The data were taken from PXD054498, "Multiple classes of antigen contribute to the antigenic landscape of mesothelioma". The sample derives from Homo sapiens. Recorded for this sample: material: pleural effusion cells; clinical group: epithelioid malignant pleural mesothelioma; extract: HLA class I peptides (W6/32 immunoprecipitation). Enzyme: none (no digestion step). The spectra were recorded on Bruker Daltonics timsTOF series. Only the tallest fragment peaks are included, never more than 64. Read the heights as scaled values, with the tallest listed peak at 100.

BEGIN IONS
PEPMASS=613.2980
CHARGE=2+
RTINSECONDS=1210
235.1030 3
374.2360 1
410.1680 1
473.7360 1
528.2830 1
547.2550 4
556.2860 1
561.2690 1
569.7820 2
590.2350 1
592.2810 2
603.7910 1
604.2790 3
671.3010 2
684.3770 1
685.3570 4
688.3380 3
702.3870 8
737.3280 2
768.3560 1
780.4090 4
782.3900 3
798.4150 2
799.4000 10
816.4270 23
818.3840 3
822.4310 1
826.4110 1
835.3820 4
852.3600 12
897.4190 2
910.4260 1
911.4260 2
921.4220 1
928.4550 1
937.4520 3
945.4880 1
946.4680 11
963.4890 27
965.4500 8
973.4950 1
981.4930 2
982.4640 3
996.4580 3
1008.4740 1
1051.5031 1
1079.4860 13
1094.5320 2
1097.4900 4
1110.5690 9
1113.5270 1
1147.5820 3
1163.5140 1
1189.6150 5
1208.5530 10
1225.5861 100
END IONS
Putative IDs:
1) DFFNGRDLNK, probability 99%
PTMs: none
Monoisotopic mass: 1224.5887 Da
Bonds covered: 8 of 9
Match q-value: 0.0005
Organism: Homo sapiens
Residues the ladder does not order: G5-R6
Peaks accounted for: 235.1030 [a_2], 374.2360 [y_3], 410.1680 [b_3], 473.7360 [y_8-NH3^2], 604.2790 [parent-H2O^2], 684.3770 [y_6-H2O], 685.3570 [y_6-NH3], 702.3870 [y_6], 737.3280 [b_6], 798.4150 [y_7-H2O], 799.4000 [y_7-NH3], 816.4270 [y_7], 852.3600 [b_7], 937.4520 [a_8], 945.4880 [y_8-H2O], 946.4680 [y_8-NH3], 963.4890 [y_8], 965.4500 [b_8], 1051.5031 [a_9], 1079.4860 [b_9], 1110.5690 [y_9], 1225.5861 [parent]